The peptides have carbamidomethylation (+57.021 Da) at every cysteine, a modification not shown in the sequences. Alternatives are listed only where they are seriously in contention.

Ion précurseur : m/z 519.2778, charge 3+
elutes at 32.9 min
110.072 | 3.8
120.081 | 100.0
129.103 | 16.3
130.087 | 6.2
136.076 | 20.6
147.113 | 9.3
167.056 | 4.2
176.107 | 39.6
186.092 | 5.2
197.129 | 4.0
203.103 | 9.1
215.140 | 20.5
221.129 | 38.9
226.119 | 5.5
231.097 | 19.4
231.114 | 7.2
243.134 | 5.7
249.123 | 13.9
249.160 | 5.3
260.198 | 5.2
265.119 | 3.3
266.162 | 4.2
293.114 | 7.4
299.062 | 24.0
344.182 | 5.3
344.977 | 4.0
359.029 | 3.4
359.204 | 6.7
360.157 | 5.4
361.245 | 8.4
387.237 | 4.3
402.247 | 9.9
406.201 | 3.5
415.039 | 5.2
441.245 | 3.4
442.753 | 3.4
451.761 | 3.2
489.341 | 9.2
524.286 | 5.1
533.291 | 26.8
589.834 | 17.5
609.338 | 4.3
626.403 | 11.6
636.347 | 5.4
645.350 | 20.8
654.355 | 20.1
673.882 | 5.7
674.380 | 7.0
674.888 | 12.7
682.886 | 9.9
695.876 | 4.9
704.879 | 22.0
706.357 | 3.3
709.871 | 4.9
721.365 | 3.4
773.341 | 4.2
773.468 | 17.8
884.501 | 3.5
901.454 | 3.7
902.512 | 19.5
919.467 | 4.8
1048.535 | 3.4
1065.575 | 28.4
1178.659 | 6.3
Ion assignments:
* 147.113 = y1 +K
* 260.198 = y2 +L
* 361.245 = y3 +T
* 489.341 = y4 +K
* 626.403 = y5 +H
* 773.468 = y6 +F
* 387.237 = y6 2+
* 902.512 = y7 +E
* 451.761 = y7 2+
* 1065.575 = y8 +Y
* 533.291 = y8 2+
* 1178.659 = y9 +I
* 589.834 = y9 2+
* 654.355 = y10 2+ +E
* 704.879 = y11 2+ +T
* 249.123 = b2 +FT
* 129.103 = y1-H2O
* 130.087 = y1-NH3
* 884.501 = y7-H2O
* 442.753 = y7-H2O 2+
* 524.286 = y8-H2O 2+
* 645.350 = y10-H2O 2+
* 695.876 = y11-H2O 2+
* 231.114 = b2-H2O
* 360.157 = b3-H2O
* 221.129 = a2
* 197.129 = int(TL-H2O)
* 203.103 = int(TE-CO)
* 215.140 = int(TL)
* 231.097 = int(TE)
* 243.134 = int(EI)
* 265.119 = int(YE-CO)
* 266.162 = int(HK)
* 293.114 = int(YE)
* 344.182 = int(TEI)
* 406.201 = int(EIY)
* 110.072 = imm H
* 120.081 = imm F
* 136.076 = imm Y
First choice: FTEIYEFHKTLK
P(correct): 99%
Modified residues: none
Theoretical neutral mass: 1554.8082 Da
Intensity explained: 74%
Order not shown by the fragments: none

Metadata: The sample originates from Homo sapiens. For digestion, trypsin was used. Fragmentation: HCD.